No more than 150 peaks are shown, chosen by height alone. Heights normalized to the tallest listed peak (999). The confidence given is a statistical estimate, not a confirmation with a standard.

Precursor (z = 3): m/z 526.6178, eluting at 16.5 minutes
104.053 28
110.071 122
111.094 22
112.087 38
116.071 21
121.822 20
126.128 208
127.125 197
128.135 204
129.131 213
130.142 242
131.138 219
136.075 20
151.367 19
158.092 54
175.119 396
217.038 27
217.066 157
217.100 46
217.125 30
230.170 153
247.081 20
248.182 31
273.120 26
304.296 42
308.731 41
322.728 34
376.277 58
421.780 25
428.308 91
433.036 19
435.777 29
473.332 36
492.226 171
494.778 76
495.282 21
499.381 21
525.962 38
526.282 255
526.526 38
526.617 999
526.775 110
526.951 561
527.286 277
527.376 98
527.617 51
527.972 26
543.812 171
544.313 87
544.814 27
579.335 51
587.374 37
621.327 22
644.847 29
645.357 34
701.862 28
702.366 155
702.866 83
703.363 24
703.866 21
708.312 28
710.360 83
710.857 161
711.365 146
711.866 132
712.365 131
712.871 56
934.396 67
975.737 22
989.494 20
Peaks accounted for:
- 175.12: y1 +R
- 492.23: y4 +AMD
- 934.40: y8
- 322.73: b2++ +[TMT6plex]-GK[TMT6plex]
- 435.78: b4++ +PE
- 543.81: b6++ +TD
- 579.34: b7++ +A
- 644.85: b8++ +M
- 702.37: b9++ +D
- 158.09: y1-NH3
- 273.12: y2-NH3
- 526.62: parent+++
- 104.05: imm M
- 112.09: imm R-NH3
- 230.17: whole tag
- 126.13: tag reporter
- 127.13: tag reporter
- 128.14: tag reporter
- 129.13: tag reporter
- 130.14: tag reporter
- 131.14: tag reporter
- 526.95: parent+++ isotope
- 527.29: parent+++ 2nd isotope
- 527.62: parent+++ 3rd isotope
- 544.31: b6++ isotope
- 544.81: b6++ 2nd isotope
- 702.87: b9++ isotope
- 703.36: b9++ 2nd isotope
- 703.87: b9++ 3rd isotope
Best hit: [TMT6plex]-GK[TMT6plex]PETDAMDR
Confidence: 99%
Molecular formula: C60[13C]8H114N16[15N]2O22S
Theoretical neutral mass: 1576.8285 Da
Mass error: +2.0 ppm
Share of listed intensity explained: 66%
Backbone bonds with an ion: 6 of 9
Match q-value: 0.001
Species: Rattus norvegicus
Residues the ladder does not order: G1-K2, P3-E4, T5-D6

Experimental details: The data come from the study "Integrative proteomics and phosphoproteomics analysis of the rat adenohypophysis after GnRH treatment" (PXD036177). Species sampled: Rattus norvegicus. Experimental condition: material: adenohypophysis; multiplexed conditions: negative control and GnRH (gonadorelin) treated. Enzyme: trypsin. Instrument: Q Exactive HF; fragmentation: HCD.